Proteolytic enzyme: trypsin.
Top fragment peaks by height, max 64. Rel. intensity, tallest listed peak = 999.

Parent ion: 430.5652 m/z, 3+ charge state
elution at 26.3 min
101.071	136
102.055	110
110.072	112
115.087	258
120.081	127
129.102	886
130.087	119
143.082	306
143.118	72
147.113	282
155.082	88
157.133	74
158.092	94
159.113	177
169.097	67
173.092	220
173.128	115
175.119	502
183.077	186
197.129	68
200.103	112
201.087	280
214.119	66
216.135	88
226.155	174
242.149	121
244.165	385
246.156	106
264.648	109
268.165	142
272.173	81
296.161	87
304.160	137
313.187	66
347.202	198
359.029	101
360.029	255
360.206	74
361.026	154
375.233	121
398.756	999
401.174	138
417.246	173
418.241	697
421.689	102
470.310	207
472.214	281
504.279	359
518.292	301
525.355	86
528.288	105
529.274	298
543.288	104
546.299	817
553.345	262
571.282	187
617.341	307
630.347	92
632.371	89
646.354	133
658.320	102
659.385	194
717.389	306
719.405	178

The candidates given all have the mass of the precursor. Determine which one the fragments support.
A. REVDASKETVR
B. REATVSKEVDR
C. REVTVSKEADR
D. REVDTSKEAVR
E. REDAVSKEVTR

Answer: E (REDAVSKEVTR).

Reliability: secure, 99%
Assigned peaks: y1 (175.119) | y3 (375.233) | y4 (504.279) | y5 (632.371) | y6 (719.405) | y6^2 (360.206) | b3 (401.174) | b4 (472.214) | b5 (571.282) | b6 (658.320) | y1-NH3 (158.092) | a5 (543.288) | Imm-E (102.055)